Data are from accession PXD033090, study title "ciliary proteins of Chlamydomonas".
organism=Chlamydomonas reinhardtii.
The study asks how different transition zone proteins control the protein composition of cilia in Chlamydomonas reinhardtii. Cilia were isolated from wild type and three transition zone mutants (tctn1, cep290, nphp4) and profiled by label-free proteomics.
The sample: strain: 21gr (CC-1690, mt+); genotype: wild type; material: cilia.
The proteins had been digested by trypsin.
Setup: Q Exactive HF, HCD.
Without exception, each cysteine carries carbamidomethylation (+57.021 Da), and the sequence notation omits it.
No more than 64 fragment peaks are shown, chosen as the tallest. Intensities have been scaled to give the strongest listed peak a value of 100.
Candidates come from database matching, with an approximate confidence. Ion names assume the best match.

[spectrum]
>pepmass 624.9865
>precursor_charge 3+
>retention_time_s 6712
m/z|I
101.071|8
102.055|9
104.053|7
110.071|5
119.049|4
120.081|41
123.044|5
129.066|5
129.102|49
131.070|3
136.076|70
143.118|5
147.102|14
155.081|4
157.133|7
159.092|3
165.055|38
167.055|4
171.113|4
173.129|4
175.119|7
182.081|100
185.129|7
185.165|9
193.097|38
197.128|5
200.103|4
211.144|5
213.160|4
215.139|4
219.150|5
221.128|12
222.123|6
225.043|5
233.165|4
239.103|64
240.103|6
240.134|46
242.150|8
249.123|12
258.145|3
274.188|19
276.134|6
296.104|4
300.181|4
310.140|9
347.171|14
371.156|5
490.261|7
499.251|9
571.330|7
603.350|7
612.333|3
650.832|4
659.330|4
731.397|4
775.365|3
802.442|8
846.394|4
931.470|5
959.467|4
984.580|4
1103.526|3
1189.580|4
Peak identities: 182.081 (y1 +Y) | 239.103 (y2 +G) | 310.140 (y3 +A) | 258.145 (b2 +EK) | 1103.526 (b10) | 240.134 (b2-H2O) | 102.055 (a1) | 101.071 (AG-CO internal) | 129.066 (AG internal) | 143.118 (VA-CO internal) | 157.133 (AI-CO internal) | 171.113 (VA internal) | 185.129 (AI internal) | 197.128 (IT-H2O internal) | 215.139 (IT internal) | 221.128 (TF-CO internal) | 249.123 (TF internal) | 371.156 (PSAD internal) | 499.251 (PSADK internal) | 120.081 (immonium F) | 136.076 (immonium Y) | 240.103 (y2 13C)
Sequence: EKPSADKFEAITFVAGY
Reliability: leaning
Measured neutral mass: 1871.938 Da